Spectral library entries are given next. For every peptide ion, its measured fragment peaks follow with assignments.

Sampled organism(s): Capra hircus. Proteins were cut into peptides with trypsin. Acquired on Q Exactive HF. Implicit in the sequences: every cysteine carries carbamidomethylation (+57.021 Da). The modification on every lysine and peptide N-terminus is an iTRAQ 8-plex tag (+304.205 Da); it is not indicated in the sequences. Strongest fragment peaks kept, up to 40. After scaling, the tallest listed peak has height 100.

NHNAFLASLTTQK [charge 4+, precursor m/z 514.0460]
101.071;16 imm(Q)|102.055;23|110.071;100 imm(H)|145.101;16|
147.109;17|153.109;33|163.111;19|201.182;39|
203.184;27|205.191;11|219.193;34|221.195;23|
259.094;22|305.210;23 intact tag|316.114;43|323.218;29|
335.202;11|335.681;43 b3^2+|371.200;70 b4^2+|419.251;15 b1|
422.228;11|430.736;26|433.268;29|434.925;12|
435.263;14|444.733;48 b5^2+|451.314;74 y1|462.602;32|
468.609;12|474.281;14|501.273;27 b6^2+|505.293;16|
505.624;16|511.293;30|511.625;36|532.335;21|
562.347;13 y2-NH3|565.359;23|592.004;10|766.431;11
Conf.: very high

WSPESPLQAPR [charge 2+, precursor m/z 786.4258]
130.065;10|139.087;7|141.091;9|145.101;11|
147.109;15|149.116;8|159.104;7|175.119;10 y1|
201.183;21|203.184;16|205.190;11|219.195;7|
221.195;7|227.105;10 int. PE|229.117;9|255.146;21 y2-NH3|
272.172;18 y2|304.226;8|305.209;11|314.135;11 int. SPE|
339.204;16 int. PLQ|343.215;8|410.240;10 int. PLQA|463.294;18 a1|
491.289;18 b1|560.309;9 b2-H2O|578.320;12 b2|664.378;7 y6-NH3|
681.404;21 y6|768.438;40 y7|873.437;6 b5-H2O|891.453;6 b5|
897.481;7 y8|994.533;67 y9|1051.558;7|1081.564;66 y10|
1249.642;7|1267.644;100|1425.740;7|1429.737;7
Conf.: very high